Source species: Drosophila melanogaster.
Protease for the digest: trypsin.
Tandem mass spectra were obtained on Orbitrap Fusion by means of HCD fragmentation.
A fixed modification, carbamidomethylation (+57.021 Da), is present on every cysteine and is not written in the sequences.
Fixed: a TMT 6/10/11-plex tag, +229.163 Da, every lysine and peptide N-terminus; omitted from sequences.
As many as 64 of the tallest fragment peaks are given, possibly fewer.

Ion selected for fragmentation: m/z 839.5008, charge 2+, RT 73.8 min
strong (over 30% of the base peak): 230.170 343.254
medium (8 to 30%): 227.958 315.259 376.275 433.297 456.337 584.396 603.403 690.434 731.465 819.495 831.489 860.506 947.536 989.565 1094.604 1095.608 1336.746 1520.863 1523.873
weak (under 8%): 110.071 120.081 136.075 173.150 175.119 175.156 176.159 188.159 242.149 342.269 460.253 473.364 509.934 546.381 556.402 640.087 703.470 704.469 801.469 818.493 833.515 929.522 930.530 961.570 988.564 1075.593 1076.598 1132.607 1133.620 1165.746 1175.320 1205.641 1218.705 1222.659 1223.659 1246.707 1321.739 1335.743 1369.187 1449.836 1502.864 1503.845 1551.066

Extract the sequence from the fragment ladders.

Precursor neutral mass is 1676.987 Da (m/z 839.5008, charge state 2+).

Start at 19.018 (water plus a proton) and follow the y series from the C-terminus:
y1 376.275: +357.257 = K(+229.16)
y2 433.297: +57.022 = G
y3 546.381: +113.084 = L/I
y4 603.403: +57.022 = G
y5 690.434: +87.031 = S
y6 818.493: +128.059 = Q
y7 947.536: +129.043 = E
y8 1094.604: +147.068 = F
y9 1222.659: +128.055 = Q
y10 1335.743: +113.084 = L/I
Between the last y ion and the whole peptide (MH+): 342.25 = L/I with the terminal +229.16

b ladder as read from the N-terminus, with a proton (1.007) as the base:
b1 343.254: +342.247 = L/I with the terminal +229.16
b2 456.337: +113.083 = L/I
b3 584.396: +128.059 = Q
b4 731.465: +147.069 = F
b5 860.506: +129.041 = E
b6 988.564: +128.058 = Q
b7 1075.593: +87.029 = S

The spectrum matches ILQFEQSGLGK, whose calculated mass is 1676.987 Da. The ladders do not distinguish L from I.

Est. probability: 99%
Interpreted peaks: 120.081 imm F, 230.170 cleaved tag, 242.149 internal LQ, 315.259 a1, 343.254 b1, 376.275 y1, 433.297 y2, 456.337 b2, 546.381 y3, 556.402 a3, 584.396 b3, 603.403 y4, 690.434 y5, 703.470 a4, 731.465 b4, 801.469 y6-NH3, 818.493 y6, 860.506 b5, 929.522 y7-H2O, 947.536 y7, 988.564 b6, 1075.593 b7, 1076.598 y8-H2O, 1094.604 y8, 1205.641 y9-NH3, 1222.659 y9, 1335.743 y10